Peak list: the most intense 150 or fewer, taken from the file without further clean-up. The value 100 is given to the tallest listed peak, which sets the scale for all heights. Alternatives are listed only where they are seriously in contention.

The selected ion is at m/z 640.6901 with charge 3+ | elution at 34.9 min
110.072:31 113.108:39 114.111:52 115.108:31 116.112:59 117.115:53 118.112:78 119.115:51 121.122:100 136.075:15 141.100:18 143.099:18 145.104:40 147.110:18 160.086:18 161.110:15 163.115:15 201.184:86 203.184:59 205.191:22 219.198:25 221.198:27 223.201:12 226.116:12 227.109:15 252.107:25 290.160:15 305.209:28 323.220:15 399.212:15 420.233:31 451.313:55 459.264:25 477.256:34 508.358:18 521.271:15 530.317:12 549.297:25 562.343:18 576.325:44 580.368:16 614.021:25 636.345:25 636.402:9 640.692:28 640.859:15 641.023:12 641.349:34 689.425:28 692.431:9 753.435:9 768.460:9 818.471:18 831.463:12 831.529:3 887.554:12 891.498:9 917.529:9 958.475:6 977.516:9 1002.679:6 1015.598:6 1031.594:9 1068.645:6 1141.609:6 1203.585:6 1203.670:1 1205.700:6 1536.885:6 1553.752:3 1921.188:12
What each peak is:
  451.31 y1
  580.37 y2
  831.46 y4
  1031.59 y6
  420.23 b1
  477.26 b2
  576.33 b3
  689.43 b4
  818.47 b5
  1203.67 b9
  562.34 y2-H2O
  110.07 immonium H
  113.11 reporter
  114.11 reporter
  115.11 reporter
  116.11 reporter
  117.12 reporter
  118.11 reporter
  119.12 reporter
  121.12 reporter
First choice: [iTRAQ8plex]-DGVIEASINHEK[iTRAQ8plex] (99%)
Modifications: an iTRAQ 8-plex tag on the N-terminus and an iTRAQ 8-plex tag on K12
Formula: C69[13C]14H138N22[15N]2O27
Error: -4.6 ppm
Cleavages seen: 10 of 11
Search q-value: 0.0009
Source protein: 26S proteasome non-ATPase regulatory subunit 3 (PSMD3, O43242)
Position in protein: 444-455
Order not shown by the fragments: S7-I8

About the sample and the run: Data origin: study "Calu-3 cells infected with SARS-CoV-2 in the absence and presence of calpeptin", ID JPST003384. The sample was prepared from Homo sapiens. Conditions of this sample: strain: Calu-3; material: cells. The peptides come from proteins digested with trypsin. For these measurements the instrument was TripleTOF 5600.